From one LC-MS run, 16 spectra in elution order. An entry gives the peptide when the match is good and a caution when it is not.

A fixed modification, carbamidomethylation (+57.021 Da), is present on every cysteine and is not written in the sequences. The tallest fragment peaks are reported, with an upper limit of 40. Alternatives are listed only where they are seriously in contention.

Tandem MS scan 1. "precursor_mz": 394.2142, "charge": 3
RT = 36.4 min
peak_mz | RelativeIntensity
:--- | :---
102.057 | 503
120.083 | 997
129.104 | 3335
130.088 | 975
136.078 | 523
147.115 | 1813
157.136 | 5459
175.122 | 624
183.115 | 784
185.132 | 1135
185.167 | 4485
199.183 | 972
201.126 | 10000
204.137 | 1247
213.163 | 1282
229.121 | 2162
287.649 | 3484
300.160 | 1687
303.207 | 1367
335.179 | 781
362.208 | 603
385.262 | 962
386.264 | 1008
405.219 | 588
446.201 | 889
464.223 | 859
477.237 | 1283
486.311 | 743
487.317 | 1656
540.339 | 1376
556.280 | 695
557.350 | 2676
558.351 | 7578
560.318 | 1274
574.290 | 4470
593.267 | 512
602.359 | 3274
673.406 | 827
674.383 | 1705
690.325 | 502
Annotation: 147.115 -> y1, 335.179 -> y3, 464.223 -> y4, 593.267 -> y5, 690.325 -> y6, 129.104 -> y1-H2O, 130.088 -> y1-NH3, 102.057 -> imm. E, 120.083 -> imm. F
First choice: LKFTPEEGMK picked at isotope +1
P(correct): 0.90
Lower-ranked matches: none found
Backbone bonds with an ion: 5 of 9

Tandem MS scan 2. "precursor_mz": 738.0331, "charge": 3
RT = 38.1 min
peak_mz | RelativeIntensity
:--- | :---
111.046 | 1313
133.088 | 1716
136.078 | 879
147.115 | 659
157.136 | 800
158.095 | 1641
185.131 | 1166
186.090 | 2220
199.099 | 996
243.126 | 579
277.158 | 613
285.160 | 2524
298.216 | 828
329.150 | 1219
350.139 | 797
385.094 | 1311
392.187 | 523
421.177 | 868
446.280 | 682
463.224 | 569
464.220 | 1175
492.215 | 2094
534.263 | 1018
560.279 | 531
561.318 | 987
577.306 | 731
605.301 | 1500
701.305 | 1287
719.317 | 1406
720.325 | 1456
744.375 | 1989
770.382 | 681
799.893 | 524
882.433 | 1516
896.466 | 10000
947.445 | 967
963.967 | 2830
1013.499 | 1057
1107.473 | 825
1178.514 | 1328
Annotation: 446.280 -> y4, 744.375 -> y13^2, 882.433 -> y15^2, 963.967 -> y16^2, 1013.499 -> y17^2, 186.090 -> b2, 285.160 -> b3, 799.893 -> y14-H2O^2, 158.095 -> a2, 136.078 -> imm. Y
First choice: NAVYFEPNHTGKYEDSLAR picked at isotope +1
P(correct): 0.90
Lower-ranked matches: none found
Backbone bonds with an ion: 5 of 18

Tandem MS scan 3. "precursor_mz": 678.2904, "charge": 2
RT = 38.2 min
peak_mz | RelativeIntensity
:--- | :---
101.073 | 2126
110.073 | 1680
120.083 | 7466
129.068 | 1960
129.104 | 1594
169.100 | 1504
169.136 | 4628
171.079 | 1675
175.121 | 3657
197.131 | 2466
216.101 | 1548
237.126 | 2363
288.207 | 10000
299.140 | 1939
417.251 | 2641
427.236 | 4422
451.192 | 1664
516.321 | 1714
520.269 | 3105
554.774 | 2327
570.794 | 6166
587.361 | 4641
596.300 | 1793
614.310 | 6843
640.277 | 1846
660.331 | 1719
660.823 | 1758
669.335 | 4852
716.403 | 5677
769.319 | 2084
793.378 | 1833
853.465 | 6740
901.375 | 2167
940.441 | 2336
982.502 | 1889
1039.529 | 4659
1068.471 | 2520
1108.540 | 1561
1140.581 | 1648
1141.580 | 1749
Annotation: 237.126 -> y2, 901.375 -> b9, 451.192 -> b9^2, 110.073 -> imm. H, 120.083 -> imm. F
First choice: MHNASTMAGM[Oxidation]AFA
P(correct): 0.30
Lower-ranked matches: none found

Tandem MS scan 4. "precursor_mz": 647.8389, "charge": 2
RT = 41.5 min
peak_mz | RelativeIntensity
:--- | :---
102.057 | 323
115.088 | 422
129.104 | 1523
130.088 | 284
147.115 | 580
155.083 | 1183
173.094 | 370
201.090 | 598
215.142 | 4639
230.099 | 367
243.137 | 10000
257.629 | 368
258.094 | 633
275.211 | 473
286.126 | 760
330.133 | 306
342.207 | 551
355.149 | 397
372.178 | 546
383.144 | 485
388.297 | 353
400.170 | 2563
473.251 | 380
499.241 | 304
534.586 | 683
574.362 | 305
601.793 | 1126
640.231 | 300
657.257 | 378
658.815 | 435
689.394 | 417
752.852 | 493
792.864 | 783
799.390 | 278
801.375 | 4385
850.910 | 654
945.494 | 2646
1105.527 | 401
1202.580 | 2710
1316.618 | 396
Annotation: 147.115 -> y1, 689.394 -> y6, 201.090 -> b2, 330.133 -> b3, 129.104 -> y1-H2O, 130.088 -> y1-NH3, 173.094 -> a2, 102.057 -> imm. E
First choice: AEEYLGEKVEK
P(correct): 0.40
Lower-ranked matches: none found

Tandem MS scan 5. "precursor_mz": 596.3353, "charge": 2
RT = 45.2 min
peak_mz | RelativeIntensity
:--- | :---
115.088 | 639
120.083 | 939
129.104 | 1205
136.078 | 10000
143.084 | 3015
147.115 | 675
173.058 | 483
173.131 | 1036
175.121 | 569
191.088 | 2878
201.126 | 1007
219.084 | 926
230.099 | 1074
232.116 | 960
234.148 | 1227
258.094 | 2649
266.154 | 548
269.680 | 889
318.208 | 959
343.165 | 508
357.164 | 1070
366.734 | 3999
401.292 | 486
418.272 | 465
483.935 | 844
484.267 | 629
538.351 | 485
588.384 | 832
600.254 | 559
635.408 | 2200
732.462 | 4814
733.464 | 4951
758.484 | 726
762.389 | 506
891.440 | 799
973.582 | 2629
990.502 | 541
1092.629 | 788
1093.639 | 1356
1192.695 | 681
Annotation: 147.115 -> y1, 234.148 -> y2, 418.272 -> y4, 588.384 -> y6, 758.484 -> y8, 973.582 -> y11, 219.084 -> b2, 129.104 -> y1-H2O, 258.094 -> b3-H2O, 191.088 -> a2
First choice: SMGGTGLGLAISK
P(correct): 0.85
Lower-ranked matches: none found
Backbone bonds with an ion: 6 of 12

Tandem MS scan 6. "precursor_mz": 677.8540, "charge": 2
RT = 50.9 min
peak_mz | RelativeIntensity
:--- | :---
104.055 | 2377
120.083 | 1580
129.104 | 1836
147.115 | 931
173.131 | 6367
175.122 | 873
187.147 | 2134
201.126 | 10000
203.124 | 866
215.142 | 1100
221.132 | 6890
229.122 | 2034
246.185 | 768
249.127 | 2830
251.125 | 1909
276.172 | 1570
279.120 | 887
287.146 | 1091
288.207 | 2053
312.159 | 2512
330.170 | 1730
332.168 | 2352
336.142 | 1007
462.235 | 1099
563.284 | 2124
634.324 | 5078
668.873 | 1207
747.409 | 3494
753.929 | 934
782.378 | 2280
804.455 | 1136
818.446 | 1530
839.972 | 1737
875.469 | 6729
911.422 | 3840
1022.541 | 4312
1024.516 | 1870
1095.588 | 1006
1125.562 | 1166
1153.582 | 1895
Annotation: 175.122 -> y1, 276.172 -> y2, 462.235 -> y4, 563.284 -> y5, 634.324 -> y6, 747.409 -> y7, 818.446 -> y8, 875.469 -> y9, 1022.541 -> y10, 1153.582 -> y11, 201.126 -> b2, 332.168 -> b3, 173.131 -> a2, 251.125 -> int(MF-CO), 279.120 -> int(MF), 336.142 -> int(MFG), 104.055 -> imm. M, 120.083 -> imm. F
First choice: SIMFGAIATGETR picked at isotope +1
P(correct): 0.99
Lower-ranked matches: none found
Backbone bonds with an ion: 10 of 12

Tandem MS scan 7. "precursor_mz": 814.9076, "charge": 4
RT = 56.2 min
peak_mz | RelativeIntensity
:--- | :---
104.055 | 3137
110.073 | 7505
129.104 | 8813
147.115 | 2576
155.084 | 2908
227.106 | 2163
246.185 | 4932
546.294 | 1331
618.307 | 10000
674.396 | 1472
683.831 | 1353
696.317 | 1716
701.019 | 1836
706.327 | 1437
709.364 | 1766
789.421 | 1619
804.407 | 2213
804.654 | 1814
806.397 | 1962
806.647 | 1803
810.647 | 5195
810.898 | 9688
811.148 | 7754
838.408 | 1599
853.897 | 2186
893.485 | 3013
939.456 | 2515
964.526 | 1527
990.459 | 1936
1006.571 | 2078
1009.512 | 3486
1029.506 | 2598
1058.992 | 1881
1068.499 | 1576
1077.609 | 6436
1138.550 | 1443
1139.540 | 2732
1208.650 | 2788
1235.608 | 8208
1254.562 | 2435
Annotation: 147.115 -> y1, 246.185 -> y2, 546.294 -> y5, 709.364 -> y6, 838.408 -> y7, 939.456 -> y8, 1068.499 -> y9, 1139.540 -> y10, 1254.562 -> y11, 696.317 -> y12^2, 853.897 -> y15^2, 990.459 -> y17^2, 1058.992 -> y18^2, 706.327 -> y18^3, 129.104 -> y1-H2O, 810.647 -> precursor-NH3^4, 110.073 -> imm. H, 810.898 -> precursor-NH3^4 13C, 811.148 -> precursor-NH3^4 13C2
First choice: [Carbamyl]-KTGNEDLIILHCLPAFHDAETEYGQDVK
P(correct): 0.30
Lower-ranked matches: none found

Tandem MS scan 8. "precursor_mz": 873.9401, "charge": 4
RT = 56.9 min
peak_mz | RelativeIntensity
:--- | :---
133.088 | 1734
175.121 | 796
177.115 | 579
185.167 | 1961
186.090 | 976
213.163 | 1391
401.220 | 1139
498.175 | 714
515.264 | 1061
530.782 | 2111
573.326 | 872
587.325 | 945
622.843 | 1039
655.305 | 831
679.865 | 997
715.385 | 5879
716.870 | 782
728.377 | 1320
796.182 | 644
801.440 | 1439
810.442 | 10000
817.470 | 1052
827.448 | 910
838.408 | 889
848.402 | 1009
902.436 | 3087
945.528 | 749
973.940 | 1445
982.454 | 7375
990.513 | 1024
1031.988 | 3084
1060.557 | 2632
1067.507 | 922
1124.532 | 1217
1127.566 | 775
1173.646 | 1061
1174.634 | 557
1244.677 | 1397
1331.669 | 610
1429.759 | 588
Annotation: 175.121 -> y1, 401.220 -> y3, 515.264 -> y4, 728.377 -> y6, 827.448 -> y7, 990.513 -> y8, 1127.566 -> y9, 1331.669 -> y11, 838.408 -> y14^2, 902.436 -> y16^2, 982.454 -> y17^2, 655.305 -> y17^3, 1031.988 -> y18^2, 1067.507 -> y19^2, 1124.532 -> y20^2, 213.163 -> b2, 817.470 -> b7, 945.528 -> b8, 1060.557 -> b9, 530.782 -> b9^2, 1173.646 -> b10, 587.325 -> b10^2, 1244.677 -> b11, 622.843 -> b11^2, 679.865 -> b12^2, 1429.759 -> b13, 715.385 -> b13^2, 973.940 -> y17-NH3^2, 185.167 -> a2, 186.090 -> int(AN)
First choice: VIADRYVQDLANAVCGANETGFHYVNVNPER picked at isotope +1
P(correct): 0.99
Lower-ranked matches: none found
Backbone bonds with an ion: 19 of 30

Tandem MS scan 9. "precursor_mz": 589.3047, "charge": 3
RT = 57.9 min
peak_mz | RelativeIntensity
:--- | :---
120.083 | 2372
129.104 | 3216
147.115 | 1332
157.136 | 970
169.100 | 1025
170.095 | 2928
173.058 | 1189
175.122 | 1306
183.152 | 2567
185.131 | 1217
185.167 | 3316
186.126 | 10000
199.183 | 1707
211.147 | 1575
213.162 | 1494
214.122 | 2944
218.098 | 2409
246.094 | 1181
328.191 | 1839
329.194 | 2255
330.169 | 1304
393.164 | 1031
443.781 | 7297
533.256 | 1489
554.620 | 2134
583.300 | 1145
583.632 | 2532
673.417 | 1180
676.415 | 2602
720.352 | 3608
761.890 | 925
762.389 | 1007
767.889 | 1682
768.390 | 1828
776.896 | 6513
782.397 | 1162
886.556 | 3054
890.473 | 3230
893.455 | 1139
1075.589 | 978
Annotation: -
First choice: not identified

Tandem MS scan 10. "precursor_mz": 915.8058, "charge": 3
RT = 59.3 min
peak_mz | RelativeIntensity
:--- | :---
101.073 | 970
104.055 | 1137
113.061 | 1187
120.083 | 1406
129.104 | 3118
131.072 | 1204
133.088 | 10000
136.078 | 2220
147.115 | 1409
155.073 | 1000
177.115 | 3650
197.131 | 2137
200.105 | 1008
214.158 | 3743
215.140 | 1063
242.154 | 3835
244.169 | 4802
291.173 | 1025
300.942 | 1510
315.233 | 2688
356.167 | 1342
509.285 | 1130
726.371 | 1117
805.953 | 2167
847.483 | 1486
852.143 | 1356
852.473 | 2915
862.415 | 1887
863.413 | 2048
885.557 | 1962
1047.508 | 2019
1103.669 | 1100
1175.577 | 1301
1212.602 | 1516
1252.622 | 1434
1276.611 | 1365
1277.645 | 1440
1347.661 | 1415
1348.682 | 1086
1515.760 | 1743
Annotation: 147.115 -> y1, 509.285 -> y4, 1047.508 -> y8, 1175.577 -> y9, 1276.611 -> y10, 1347.661 -> y11, 1515.760 -> y13, 242.154 -> b2, 129.104 -> y1-H2O, 356.167 -> b3-NH3, 1212.602 -> b11-NH3, 726.371 -> b14-NH3^2, 101.073 -> a1, 214.158 -> a2, 104.055 -> imm. M, 120.083 -> imm. F, 136.078 -> imm. Y
First choice: QLMADDSILKNPAATQMYMLNTFK picked at isotope +1
P(correct): 0.85
Lower-ranked matches: QLMADDSILKN[Deamidated]PAATQMYMLNTFK (prob. 0.05)
A deamidated peptide is hard to tell from a heavier isotope of the unmodified one.
Backbone bonds with an ion: 8 of 23

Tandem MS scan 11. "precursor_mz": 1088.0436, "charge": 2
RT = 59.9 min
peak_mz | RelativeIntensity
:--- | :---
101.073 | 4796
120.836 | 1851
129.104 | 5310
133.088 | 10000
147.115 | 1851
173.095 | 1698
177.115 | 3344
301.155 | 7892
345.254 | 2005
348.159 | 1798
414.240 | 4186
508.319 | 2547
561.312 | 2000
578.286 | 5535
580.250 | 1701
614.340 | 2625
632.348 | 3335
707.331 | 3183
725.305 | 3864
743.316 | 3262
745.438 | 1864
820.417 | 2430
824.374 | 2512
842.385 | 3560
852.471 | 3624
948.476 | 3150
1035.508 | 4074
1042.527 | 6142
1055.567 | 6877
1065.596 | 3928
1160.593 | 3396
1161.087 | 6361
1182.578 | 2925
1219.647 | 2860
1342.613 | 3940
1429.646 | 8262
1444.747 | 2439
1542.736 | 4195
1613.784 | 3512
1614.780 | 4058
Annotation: 147.115 -> y1, 578.286 -> y6, 707.331 -> y7, 820.417 -> y8, 948.476 -> y10, 1035.508 -> y11, 1182.578 -> y12, 1342.613 -> y13, 1429.646 -> y14, 1542.736 -> y15, 1613.784 -> y16, 173.095 -> b2, 301.155 -> b3, 414.240 -> b4, 561.312 -> b5, 632.348 -> b6, 745.438 -> b7, 129.104 -> y1-H2O, 614.340 -> b6-H2O, 101.073 -> imm. Q, 1614.780 -> y16 13C
First choice: TAQLFALSCFSGALEGGSTEK picked at isotope +1
P(correct): 0.99
Lower-ranked matches: none found
Backbone bonds with an ion: 14 of 20

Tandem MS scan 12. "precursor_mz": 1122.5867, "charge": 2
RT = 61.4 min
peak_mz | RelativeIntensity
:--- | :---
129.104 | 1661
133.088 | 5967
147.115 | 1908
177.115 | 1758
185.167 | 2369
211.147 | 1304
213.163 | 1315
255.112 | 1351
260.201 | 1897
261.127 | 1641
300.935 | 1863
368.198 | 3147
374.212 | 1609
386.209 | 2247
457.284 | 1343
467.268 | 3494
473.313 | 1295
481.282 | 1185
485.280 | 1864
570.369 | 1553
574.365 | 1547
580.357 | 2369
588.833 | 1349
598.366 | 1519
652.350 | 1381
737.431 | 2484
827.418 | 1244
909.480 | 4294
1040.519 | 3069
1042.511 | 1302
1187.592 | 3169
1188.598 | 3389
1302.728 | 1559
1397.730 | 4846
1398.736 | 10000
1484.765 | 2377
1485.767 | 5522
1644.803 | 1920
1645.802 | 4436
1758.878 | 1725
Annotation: 147.115 -> y1, 260.201 -> y2, 473.313 -> y4, 574.365 -> y5, 737.431 -> y6, 909.480 -> y8, 1040.519 -> y9, 1187.592 -> y10, 1397.730 -> y12, 1484.765 -> y13, 1644.803 -> y14, 213.163 -> b2, 485.280 -> b6, 598.366 -> b7, 129.104 -> y1-H2O, 467.268 -> b6-H2O, 580.357 -> b7-H2O, 827.418 -> b9-H2O, 185.167 -> a2, 457.284 -> a6, 570.369 -> a7, 211.147 -> int(PI), 1188.598 -> y10 13C, 1398.736 -> y12 13C, 1485.767 -> y13 13C, 1645.802 -> y14 13C
First choice: VLGGGTLCSPIFMGDYTNVLK picked at isotope +2
P(correct): 0.99
Lower-ranked matches: none found
Backbone bonds with an ion: 13 of 20

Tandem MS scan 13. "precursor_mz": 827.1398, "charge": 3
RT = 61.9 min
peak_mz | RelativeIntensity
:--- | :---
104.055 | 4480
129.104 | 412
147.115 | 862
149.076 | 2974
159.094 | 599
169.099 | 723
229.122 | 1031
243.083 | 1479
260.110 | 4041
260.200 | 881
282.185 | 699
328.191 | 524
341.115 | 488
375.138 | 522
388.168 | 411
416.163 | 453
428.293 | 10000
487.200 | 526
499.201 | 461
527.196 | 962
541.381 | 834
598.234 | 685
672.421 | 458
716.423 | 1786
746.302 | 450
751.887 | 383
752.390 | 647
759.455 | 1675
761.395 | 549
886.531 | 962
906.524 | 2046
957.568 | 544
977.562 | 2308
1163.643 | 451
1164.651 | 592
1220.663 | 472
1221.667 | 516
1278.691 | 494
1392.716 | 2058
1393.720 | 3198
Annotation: 716.423 -> y6, 886.531 -> y8, 957.568 -> y9, 229.122 -> b2, 328.191 -> b3, 104.055 -> imm. M
First choice: DLVPPKELVQATTEAGIPLIMSR picked at isotope +1
P(correct): 0.60
Lower-ranked matches: none found

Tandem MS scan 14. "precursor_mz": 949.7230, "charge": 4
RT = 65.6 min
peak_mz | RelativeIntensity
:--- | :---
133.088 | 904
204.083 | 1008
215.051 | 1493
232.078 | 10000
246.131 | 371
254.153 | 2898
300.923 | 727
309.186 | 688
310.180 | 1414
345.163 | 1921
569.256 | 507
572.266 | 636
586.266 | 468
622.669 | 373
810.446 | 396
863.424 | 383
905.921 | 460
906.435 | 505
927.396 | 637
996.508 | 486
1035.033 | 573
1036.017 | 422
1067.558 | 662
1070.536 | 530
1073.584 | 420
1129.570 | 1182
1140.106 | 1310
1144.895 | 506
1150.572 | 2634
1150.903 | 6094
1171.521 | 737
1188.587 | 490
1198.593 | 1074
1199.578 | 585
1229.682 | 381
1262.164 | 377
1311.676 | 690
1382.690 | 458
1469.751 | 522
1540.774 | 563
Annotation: 310.180 -> y2, 810.446 -> y7, 996.508 -> y9, 1067.558 -> y10, 1198.593 -> y11, 1311.676 -> y12, 1469.751 -> y14, 1540.774 -> y15, 1035.033 -> y20^2, 1140.106 -> y22^2, 1262.164 -> y24^2, 1150.572 -> y32^3, 232.078 -> b2, 345.163 -> b3, 863.424 -> b15^2, 204.083 -> a2, 1150.903 -> y32^3 13C
First choice: ACIPEESIHSM[Oxidation]PFPITVNDVASAIMAADKIGSDYK picked at isotope +2
P(correct): 0.85
Lower-ranked matches: none found
Backbone bonds with an ion: 13 of 34

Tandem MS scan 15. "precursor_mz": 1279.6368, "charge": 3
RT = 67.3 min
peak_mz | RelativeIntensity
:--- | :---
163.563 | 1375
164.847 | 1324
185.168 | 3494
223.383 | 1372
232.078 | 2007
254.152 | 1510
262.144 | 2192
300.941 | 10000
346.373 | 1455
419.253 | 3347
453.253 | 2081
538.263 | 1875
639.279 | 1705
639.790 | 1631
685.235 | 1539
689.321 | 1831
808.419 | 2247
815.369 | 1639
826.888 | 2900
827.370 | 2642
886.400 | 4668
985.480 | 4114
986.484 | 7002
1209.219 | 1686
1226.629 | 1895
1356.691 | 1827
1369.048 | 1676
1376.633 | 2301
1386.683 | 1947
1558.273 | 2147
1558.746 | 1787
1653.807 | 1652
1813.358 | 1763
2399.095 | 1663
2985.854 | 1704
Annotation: 262.144 -> y2, 538.263 -> y4, 815.369 -> y6, 886.400 -> y7, 985.480 -> y8, 1226.629 -> y10, 1376.633 -> b12, 1356.691 -> y23-H2O^2, 185.168 -> a2, 254.152 -> int(PVG), 453.253 -> int(PVGAQ), 986.484 -> y8 13C
First choice: LVPMGEDFSERDLVFEPVGAQYEQIVANYFEDK picked at isotope +2
P(correct): 0.40
Lower-ranked matches: LVPMGEDFSERDLVFEPVGAQ[Deamidated]YEQIVANYFEDK picked at isotope +1 (prob. 0.15)
A deamidated peptide is hard to tell from a heavier isotope of the unmodified one.

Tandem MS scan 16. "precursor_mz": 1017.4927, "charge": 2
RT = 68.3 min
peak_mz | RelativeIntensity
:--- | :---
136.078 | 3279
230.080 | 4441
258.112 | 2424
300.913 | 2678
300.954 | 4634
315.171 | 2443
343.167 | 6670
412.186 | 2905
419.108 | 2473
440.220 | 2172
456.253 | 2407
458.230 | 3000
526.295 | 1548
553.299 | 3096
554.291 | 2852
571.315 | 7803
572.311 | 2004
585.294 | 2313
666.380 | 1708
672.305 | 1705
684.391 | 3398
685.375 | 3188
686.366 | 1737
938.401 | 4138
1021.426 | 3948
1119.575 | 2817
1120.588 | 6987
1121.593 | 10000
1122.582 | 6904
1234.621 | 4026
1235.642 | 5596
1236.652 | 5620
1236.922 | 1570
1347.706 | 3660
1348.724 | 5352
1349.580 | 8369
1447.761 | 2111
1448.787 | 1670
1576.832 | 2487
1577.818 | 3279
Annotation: 938.401 -> y7, 1349.580 -> y11, 458.230 -> b4, 571.315 -> b5, 684.391 -> b6, 440.220 -> b4-H2O, 553.299 -> b5-H2O, 554.291 -> b5-NH3, 666.380 -> b6-H2O, 412.186 -> int(PQGE), 672.305 -> int(PQGEPY), 136.078 -> imm. Y
First choice: SLEQLIPQGEPYFSDYF picked at isotope +1
P(correct): 0.90
Lower-ranked matches: none found
Backbone bonds with an ion: 4 of 16

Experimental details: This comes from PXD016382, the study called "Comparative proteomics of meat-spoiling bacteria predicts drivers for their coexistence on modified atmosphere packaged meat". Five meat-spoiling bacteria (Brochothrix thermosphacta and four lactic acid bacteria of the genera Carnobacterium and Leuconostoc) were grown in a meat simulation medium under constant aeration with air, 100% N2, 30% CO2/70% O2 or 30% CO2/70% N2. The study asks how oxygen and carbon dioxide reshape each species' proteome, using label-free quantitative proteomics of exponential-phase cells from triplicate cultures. Conditions of this sample: material: bacterial cells; medium: meat simulation medium; time: exponential growth phase. For digestion, trypsin was used. Instrument and fragmentation method: Q Exactive HF-X, HCD.